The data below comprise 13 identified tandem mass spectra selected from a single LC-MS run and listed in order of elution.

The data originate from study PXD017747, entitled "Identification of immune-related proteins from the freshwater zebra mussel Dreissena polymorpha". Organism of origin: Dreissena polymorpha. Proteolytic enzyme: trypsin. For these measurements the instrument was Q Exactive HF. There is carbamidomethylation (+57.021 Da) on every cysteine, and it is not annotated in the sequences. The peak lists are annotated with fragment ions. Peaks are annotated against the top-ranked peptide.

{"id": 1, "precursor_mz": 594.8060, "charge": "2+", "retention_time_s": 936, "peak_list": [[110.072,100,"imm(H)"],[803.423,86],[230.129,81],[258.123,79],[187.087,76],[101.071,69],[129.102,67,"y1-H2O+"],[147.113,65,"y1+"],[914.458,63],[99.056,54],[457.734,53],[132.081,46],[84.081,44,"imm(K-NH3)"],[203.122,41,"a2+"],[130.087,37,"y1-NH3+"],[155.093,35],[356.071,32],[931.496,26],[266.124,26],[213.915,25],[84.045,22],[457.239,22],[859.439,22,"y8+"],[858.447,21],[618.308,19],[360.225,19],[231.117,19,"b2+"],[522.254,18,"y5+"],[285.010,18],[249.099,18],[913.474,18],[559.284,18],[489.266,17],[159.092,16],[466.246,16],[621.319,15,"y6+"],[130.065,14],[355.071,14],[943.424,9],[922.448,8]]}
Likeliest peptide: MVVTHVSNSSK, 99%
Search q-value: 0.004
Residues the ladder does not order: M1-V2, T4-H5, S7-S10

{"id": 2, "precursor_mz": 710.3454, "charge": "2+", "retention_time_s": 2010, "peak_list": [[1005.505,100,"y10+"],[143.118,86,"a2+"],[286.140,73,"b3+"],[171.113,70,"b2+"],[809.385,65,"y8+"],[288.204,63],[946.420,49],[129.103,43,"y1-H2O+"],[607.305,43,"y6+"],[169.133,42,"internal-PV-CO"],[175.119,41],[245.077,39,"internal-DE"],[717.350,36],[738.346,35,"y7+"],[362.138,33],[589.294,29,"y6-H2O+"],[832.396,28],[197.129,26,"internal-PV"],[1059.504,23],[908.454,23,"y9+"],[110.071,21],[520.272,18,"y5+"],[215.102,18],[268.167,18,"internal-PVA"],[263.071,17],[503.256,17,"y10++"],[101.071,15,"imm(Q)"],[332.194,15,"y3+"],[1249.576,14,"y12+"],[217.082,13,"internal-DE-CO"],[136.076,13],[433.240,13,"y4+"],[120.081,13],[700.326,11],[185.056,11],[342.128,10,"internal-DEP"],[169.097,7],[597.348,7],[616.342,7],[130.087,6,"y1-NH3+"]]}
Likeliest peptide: AVDEPVAMSSTGQK, 99%
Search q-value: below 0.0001
Residues the ladder does not order: A1-V2, G12-K14
Probably mixed in: VDM[Oxidation]INDQGEDIR (2+, m/z 710.82): 175.119: y1+, 215.102: b2+, 288.204: y2+, 362.138: b3+, 717.350: y6+, 946.420: y8+, 1059.504: y9+

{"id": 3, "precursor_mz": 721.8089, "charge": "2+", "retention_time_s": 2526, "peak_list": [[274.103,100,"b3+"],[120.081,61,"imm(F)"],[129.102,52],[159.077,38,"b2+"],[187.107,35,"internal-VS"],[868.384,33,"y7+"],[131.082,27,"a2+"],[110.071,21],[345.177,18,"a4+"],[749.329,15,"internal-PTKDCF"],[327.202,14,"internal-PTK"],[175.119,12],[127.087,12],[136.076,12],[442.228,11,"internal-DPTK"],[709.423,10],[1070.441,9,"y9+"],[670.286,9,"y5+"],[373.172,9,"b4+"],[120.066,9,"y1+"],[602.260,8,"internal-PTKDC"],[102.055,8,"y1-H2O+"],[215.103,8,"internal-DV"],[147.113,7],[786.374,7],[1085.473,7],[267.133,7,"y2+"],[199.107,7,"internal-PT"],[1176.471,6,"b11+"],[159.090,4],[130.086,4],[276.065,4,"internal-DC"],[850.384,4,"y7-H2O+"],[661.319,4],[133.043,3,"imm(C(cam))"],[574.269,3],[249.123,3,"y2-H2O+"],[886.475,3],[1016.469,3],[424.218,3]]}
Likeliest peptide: SADVSDPTKDCFT, 99%
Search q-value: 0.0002
Residues the ladder does not order: S1-A2, S5-D6, P7-T8, K9-C11

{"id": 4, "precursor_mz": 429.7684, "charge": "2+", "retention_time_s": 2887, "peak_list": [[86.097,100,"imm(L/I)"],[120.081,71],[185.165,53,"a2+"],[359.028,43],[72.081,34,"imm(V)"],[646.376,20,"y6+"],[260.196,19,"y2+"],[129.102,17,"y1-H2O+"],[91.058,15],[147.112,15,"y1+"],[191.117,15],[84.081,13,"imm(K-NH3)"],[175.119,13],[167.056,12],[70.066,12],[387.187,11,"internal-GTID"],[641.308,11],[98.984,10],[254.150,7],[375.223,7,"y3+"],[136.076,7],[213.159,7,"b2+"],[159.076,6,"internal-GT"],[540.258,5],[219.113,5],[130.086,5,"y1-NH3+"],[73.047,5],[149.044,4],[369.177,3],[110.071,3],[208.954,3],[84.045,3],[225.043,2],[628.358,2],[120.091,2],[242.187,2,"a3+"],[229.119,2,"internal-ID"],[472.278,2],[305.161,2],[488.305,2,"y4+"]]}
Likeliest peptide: LVGTIDLK, 98%
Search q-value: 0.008
Residues the ladder does not order: L1-V2, G3-T4

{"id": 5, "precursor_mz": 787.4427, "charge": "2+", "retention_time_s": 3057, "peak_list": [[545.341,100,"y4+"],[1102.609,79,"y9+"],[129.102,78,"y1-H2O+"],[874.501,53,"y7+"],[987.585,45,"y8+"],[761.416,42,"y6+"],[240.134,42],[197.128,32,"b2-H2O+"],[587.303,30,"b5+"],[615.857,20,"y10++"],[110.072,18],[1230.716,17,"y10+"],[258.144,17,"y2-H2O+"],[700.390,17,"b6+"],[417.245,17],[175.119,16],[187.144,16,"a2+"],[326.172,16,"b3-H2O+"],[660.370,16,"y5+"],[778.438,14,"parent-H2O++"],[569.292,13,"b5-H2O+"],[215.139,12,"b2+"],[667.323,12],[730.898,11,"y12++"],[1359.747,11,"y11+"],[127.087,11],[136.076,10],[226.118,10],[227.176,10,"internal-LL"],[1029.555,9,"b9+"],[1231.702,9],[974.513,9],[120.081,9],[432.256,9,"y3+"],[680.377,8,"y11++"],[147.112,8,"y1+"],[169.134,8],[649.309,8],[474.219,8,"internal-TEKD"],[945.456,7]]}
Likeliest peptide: LTEKDLLTDIREK, 99%
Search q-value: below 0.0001
Residues the ladder does not order: R11-E12

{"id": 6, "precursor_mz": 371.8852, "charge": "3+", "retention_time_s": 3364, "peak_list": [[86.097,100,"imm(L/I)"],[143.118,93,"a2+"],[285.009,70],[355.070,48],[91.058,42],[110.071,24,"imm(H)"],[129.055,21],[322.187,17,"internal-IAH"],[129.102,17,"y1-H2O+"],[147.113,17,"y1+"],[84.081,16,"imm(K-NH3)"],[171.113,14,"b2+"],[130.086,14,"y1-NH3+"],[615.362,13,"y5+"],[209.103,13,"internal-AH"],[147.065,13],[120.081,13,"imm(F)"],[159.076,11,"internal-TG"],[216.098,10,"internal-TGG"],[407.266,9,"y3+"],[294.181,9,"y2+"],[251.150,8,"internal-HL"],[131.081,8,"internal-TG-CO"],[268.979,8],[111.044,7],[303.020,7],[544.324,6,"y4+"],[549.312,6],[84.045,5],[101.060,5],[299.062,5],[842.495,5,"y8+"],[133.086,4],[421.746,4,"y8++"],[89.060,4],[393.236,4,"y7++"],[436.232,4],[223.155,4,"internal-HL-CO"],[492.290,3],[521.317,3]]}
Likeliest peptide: GLTGGIAHLFK, 99%
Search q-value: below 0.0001
Residues the ladder does not order: G1-L2, G5-I6

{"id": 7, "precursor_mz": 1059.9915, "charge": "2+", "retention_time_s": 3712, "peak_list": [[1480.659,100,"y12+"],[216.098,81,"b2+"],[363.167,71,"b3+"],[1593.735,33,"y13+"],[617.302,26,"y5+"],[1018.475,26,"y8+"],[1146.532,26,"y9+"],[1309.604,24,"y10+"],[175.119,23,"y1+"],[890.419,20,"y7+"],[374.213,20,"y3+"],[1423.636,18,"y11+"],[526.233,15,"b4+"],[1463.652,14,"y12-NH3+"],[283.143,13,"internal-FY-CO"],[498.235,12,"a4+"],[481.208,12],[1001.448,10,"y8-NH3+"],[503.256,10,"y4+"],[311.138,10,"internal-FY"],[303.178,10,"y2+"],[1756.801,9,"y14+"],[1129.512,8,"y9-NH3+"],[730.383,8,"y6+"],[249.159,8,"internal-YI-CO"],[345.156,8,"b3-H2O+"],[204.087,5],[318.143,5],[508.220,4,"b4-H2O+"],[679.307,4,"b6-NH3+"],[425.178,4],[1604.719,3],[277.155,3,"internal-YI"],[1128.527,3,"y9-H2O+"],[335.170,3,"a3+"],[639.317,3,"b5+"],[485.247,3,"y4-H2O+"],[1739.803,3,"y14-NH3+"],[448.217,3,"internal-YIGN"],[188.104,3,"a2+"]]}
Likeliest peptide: TNFYIGNYQQCINEAQR, 99%
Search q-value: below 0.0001
Residues the ladder does not order: T1-N2

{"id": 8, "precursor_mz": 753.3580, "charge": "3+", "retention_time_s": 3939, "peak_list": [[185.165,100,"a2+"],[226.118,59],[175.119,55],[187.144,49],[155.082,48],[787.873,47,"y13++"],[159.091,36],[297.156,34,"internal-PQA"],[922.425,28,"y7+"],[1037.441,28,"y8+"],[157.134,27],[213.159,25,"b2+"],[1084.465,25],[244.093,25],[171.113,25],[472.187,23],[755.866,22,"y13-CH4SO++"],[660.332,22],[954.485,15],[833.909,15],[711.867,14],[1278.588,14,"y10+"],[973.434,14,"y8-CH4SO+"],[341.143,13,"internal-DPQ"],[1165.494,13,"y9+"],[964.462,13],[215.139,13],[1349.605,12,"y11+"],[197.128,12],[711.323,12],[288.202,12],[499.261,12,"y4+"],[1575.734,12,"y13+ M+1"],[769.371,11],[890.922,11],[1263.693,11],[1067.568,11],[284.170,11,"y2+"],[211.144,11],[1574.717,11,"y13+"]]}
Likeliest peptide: LVGPMADPQALQDEFM[Oxidation]SQHK, 90%
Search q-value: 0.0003
Residues the ladder does not order: L1-V2, G3-D7, P8-Q9, E14-M16, S17-Q18, H19-K20

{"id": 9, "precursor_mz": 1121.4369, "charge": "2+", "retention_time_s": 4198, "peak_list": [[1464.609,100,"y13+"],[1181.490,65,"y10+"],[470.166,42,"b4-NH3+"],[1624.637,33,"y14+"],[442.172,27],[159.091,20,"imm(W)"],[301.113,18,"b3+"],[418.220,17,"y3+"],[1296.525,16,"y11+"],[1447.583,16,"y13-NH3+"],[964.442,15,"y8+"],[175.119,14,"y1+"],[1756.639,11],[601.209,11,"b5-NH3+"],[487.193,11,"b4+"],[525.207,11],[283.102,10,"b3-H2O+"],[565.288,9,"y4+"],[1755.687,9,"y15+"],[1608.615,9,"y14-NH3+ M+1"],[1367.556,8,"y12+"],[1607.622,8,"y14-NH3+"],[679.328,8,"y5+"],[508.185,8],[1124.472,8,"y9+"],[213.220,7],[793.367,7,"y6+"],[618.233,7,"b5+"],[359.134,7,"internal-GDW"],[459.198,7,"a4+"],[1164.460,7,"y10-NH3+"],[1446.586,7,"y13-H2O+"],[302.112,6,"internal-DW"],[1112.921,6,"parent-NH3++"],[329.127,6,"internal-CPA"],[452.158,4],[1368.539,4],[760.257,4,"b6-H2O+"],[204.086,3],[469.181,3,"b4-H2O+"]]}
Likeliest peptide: QGDWMCPADGCGNNNFGWR, 99%
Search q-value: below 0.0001
Residues the ladder does not order: Q1-D3, G12-N13, G17-W18

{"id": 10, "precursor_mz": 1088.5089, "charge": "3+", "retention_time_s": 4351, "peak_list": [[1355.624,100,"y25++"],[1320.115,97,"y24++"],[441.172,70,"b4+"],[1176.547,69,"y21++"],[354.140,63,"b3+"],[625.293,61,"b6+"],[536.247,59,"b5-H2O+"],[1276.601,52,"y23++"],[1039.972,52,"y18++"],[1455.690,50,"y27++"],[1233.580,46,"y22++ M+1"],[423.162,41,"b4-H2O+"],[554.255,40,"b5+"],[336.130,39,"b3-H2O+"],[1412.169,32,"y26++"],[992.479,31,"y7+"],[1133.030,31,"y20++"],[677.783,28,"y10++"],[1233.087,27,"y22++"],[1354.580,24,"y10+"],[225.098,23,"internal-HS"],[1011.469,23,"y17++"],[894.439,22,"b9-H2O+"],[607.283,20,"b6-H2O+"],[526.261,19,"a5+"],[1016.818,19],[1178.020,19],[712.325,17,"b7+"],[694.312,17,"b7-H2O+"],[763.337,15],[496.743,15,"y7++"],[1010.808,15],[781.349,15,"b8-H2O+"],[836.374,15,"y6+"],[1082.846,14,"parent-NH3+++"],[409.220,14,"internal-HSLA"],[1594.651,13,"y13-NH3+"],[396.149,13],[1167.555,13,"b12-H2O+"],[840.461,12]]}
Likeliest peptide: SEHSLASSLSSVGPITVAADCSDRGFMYYR, 90%
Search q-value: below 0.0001
Residues the ladder does not order: S1-H3, S11-V12, P14-D20, C21-D23, G25-R30

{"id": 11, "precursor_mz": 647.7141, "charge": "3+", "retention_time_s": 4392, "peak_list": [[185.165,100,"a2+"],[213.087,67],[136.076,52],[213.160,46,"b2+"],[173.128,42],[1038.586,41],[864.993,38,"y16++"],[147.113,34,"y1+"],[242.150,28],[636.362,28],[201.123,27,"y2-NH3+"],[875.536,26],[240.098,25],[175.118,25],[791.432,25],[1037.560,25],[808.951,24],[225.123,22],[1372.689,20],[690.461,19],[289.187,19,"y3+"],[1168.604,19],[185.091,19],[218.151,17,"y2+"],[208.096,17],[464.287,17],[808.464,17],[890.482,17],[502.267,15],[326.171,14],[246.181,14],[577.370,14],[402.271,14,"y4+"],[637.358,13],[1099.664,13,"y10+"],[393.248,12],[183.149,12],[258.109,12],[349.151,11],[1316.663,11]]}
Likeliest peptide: IVISDDAKDKVLEILAAK, 90%
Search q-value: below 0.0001
Residues the ladder does not order: I1-V2, I3-K8, D9-I14

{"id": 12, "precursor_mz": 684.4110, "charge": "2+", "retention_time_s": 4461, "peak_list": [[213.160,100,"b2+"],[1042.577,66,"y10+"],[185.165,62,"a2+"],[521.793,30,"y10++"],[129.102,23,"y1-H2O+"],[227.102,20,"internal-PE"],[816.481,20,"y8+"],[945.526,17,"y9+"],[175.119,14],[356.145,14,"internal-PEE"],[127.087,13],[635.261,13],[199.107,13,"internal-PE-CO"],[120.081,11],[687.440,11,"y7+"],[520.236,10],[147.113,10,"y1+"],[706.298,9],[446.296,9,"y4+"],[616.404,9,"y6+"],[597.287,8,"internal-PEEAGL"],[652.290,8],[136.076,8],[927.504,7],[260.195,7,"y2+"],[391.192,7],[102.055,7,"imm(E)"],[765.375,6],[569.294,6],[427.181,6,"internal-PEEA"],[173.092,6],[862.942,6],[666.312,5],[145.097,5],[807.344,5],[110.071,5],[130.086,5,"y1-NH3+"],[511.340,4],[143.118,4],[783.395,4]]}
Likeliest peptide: VLIPEEAGLSVLK, 99%
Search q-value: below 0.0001
Residues the ladder does not order: V1-L2, G8-L9, S10-V11

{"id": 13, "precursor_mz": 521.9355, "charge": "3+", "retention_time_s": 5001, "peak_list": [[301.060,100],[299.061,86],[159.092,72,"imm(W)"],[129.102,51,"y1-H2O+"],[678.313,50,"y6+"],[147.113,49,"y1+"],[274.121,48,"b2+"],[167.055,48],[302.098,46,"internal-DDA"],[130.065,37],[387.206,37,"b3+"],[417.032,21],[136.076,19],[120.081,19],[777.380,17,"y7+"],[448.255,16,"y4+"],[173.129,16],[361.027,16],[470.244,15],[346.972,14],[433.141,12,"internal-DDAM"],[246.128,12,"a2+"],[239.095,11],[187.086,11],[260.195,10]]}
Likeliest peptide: LCLITWVDDAMVK, 99%
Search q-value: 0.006
Residues the ladder does not order: L1-C2, I4-W6, A10-V12